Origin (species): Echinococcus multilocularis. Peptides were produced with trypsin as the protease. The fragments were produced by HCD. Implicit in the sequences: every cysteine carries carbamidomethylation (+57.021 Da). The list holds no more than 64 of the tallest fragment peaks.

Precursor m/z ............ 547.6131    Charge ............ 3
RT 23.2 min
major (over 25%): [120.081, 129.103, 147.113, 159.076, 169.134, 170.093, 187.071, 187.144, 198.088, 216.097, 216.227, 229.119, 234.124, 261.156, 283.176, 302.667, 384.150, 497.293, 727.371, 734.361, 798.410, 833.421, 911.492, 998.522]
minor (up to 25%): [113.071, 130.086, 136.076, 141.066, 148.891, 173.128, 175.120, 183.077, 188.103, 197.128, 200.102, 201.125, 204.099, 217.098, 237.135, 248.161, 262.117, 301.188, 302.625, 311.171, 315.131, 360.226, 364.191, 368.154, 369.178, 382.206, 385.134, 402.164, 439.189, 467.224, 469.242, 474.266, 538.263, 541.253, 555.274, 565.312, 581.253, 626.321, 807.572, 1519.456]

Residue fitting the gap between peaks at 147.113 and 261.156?
Measured gap 114.043 versus residue mass 114.043: a match to asparagine (N).

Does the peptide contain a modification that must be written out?
The answer is no.

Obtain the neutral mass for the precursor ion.
From (m/z − 1.00728) × 3 we get 1639.817 Da.

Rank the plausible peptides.
GGTIDAQSLATEHVNK
Confidence: near certain
Close rivals: none

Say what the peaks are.
147.113 is y1, 261.156 is y2, 360.226 is y3, 626.321 is y5, 727.371 is y6, 364.191 is y6(2+), 798.410 is y7, 911.492 is y8, 998.522 is y9, 216.097 is b3, 129.103 is y1-18, 130.086 is y1-17, 555.274 is y10-17(2+), 198.088 is b3-18, 311.171 is b4-18, 188.103 is a3, 315.131 is internal-DAQ, 368.154 is internal-TEH, 402.164 is internal-DAQS, 467.224 is internal-TEHV, 217.098 is b3+i

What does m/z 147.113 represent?
It is y1 at m/z 147.113: the last residue (K), charge 1+.

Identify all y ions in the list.
y1, y2, y3, y5, y6, y7, y8 and y9.

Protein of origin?
Programmed cell death 6 interacting protein (EmuJ_000997550, A0A068YG08), residues 596 to 611.

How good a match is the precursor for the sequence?
Referenced to the computed m/z of 547.6128, the error is +0.6 ppm.